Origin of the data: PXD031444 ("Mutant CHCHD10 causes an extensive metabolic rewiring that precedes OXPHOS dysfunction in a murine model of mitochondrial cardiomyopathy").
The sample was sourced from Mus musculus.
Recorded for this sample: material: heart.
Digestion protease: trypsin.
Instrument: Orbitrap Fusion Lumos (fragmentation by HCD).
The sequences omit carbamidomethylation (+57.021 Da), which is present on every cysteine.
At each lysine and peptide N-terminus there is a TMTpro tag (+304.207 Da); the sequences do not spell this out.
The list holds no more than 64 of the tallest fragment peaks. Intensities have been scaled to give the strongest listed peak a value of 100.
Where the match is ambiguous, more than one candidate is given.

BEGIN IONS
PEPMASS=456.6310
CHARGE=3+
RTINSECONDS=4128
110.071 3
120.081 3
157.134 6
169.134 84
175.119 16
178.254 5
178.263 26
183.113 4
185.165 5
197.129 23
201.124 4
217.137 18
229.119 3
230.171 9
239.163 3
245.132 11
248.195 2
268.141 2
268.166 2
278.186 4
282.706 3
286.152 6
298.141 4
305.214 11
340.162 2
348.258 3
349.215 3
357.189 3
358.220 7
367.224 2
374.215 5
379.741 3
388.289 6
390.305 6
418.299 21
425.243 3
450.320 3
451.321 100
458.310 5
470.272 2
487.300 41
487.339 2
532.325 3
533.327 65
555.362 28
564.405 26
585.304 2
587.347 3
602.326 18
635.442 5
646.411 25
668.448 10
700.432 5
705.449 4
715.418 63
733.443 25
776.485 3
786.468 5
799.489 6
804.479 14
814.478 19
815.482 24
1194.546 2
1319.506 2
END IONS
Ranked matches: {"IDLSAIK": "70%", "LDISALK": "25%"}
Fragment annotation (best match): 183.113 is internal LS-H2O; 201.124 is internal LS; 229.119 is internal DL; 282.706 is y2++; 305.214 is whole tag; 390.305 is a1+; 418.299 is b1+; 451.321 is y1+; 533.327 is b2+; 564.405 is y2+; 635.442 is y3+; 646.411 is b3+; 705.449 is y4-NH3+; 733.443 is b4+; 776.485 is a5+; 786.468 is b5-H2O+; 804.479 is b5+